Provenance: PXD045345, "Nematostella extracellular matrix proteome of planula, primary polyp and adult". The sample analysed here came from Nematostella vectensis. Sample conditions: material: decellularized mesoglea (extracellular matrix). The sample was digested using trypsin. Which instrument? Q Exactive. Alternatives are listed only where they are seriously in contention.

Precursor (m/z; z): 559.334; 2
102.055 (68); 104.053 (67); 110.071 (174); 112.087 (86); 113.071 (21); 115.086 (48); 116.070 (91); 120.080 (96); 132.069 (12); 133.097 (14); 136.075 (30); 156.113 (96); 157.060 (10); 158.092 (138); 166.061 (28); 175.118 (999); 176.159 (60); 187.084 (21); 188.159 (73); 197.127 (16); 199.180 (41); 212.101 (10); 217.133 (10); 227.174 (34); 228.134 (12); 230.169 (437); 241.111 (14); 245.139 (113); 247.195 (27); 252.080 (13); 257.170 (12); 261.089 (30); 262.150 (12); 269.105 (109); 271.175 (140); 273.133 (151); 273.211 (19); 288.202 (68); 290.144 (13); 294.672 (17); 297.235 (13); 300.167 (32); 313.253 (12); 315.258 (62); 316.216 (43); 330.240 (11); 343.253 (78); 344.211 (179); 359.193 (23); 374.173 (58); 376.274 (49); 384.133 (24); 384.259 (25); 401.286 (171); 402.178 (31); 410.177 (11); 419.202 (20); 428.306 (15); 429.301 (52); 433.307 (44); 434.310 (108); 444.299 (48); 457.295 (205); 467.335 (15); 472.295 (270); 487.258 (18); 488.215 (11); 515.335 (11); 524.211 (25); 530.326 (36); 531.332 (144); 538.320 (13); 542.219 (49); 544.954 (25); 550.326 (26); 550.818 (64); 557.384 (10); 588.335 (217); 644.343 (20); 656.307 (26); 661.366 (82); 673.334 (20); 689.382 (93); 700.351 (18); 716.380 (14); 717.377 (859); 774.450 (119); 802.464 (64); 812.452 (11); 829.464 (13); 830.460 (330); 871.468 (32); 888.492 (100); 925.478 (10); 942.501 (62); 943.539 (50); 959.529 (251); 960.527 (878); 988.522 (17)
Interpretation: [+229.1629]-NLMEIIR (99%)
Chemical formula: C46[13C]4H89N12[15N]O13S
Intensity explained: 55%
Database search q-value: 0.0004
Measured neutral mass: 1116.653 Da
Residues whose order the peaks leave open: none
Marked peaks: y1 at 175.118 | y2 at 288.202 | y3 at 401.286 | y4 at 530.326 | y5 at 661.366 | y6 at 774.450 | b1 at 344.211 | b2 at 457.295 | b3 at 588.335 | b4 at 717.377 | b5 at 830.460 | b6 at 943.539 | y1-NH3 at 158.092 | y2-NH3 at 271.175 | y3-NH3 at 384.259 | y5-NH3 at 644.343 | b4-NH3 at 700.351 | b5-H2O at 812.452 | a1 at 316.216 | a2 at 429.301 | a4 at 689.382 | a5 at 802.464 | precursor-H2O++ at 550.326 | precursor-NH3++ at 550.818 | II-CO internal at 199.180 | II internal at 227.174 | ME internal at 261.089 | LME internal at 374.173 | LMEI internal at 487.258 | imm. E at 102.055 | imm. M at 104.053 | imm. R-NH3 at 112.087 | cleaved tag at 230.169